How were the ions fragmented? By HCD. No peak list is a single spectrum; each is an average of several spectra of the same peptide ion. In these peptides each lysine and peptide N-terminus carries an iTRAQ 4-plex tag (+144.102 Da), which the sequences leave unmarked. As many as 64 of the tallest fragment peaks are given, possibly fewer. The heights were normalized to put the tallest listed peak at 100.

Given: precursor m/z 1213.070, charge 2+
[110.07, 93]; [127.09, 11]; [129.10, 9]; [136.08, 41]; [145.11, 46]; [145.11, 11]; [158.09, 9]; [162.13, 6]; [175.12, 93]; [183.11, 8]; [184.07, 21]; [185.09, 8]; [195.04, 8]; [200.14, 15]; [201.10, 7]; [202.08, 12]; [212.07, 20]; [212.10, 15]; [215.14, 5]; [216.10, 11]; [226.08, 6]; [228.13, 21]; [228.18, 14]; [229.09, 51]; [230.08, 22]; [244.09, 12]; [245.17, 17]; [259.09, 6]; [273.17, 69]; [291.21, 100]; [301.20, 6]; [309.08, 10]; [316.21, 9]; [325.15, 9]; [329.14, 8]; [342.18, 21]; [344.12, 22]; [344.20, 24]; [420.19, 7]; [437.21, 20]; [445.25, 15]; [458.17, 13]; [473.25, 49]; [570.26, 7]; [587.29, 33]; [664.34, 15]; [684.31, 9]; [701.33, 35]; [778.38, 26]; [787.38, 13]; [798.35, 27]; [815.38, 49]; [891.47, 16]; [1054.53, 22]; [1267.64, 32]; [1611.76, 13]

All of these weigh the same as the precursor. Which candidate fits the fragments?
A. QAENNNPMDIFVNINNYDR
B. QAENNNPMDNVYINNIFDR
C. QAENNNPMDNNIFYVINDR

The peptide is QAENNNPMDNVYINNIFDR (B). Compare the matched b and y ions: 8 for A, 13 for B and 8 for C.

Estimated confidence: almost certain
Assignments:
  136.08 immonium Y
  145.11 tag ion
  158.09 y1-NH3
  175.12 y1
  200.14 internal IN-CO
  201.10 internal NN-CO
  202.08 internal DN-CO
  212.10 internal NP
  216.10 internal EN-CO
  226.08 internal EN-H2O
  228.13 internal IN
  229.09 internal NN
  230.08 internal DN
  244.09 internal EN
  245.17 a1
  273.17 b1
  316.21 a2
  329.14 internal DNV
  342.18 internal INN
  344.20 b2
  420.19 y3-NH3
  437.21 y3
  445.25 a3
  458.17 internal NPMD
  473.25 b3
  570.26 b4-NH3
  587.29 b4
  664.34 y5
  684.31 b5-NH3
  701.33 b5
  778.38 y6
  787.38 a6
  798.35 b6-NH3
  815.38 b6
  891.47 y7
  1054.53 y8
  1267.64 y10